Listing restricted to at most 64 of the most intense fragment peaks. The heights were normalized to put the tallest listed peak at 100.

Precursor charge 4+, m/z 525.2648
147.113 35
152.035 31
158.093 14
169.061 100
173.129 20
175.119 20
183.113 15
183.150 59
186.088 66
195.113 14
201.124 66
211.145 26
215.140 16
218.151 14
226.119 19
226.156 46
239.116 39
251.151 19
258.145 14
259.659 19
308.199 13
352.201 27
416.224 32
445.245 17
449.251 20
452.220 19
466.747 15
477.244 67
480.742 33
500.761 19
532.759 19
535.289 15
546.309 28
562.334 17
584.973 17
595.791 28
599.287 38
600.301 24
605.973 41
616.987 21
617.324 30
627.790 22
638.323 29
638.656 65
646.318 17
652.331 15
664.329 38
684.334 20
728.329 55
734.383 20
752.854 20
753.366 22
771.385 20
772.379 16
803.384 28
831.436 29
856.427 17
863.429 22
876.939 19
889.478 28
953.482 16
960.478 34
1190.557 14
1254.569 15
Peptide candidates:
* ANPPITHLGDEPKEFSM[Oxidation]AK (99%)
Mass error: +4.8 ppm
Explained intensity: 58%
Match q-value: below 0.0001
From protein: Supervillin (SVIL, O95425)
Position in protein: 1004-1022
Observed mass: 2097.030 Da
Fragment matches: y1 (147.11), a2 (158.09), b2-NH3 (169.06), b2 (186.09), y2-NH3 (201.12), y2 (218.15), int. PPI (308.20), int. ITH (352.20), y8-CH4SO(2+) (445.25), int. PITH (449.25), y4 (452.22), y8(2+) (477.24), y9-H2O(2+) (532.76), y5-CH4SO (535.29), int. PPITH (546.31), int. PITHL (562.33), y11-CH4SO(2+) (595.79), y5 (599.29), y16(3+) (605.97), y11(2+) (627.79), y17(3+) (638.32), y17(3+)+i (638.66), y12-CH4SO(2+) (652.33), y6-CH4SO (664.33), y12(2+) (684.33), y6 (728.33), y13(2+) (752.85), y14-CH4SO(2+) (771.39), y14(2+) (803.38), y7 (856.43), y8-CH4SO (889.48), y8 (953.48), y11 (1254.57)

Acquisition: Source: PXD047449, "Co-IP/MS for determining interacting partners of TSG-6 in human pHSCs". This sample is of Homo sapiens origin. Sample details: material: primary hepatic stellate cells; treatment: vehicle (PBS); time: 1 h; extract: anti-His tag co-immunoprecipitation. The proteins were cleaved with trypsin. Spectra were recorded on Orbitrap Fusion using HCD fragmentation.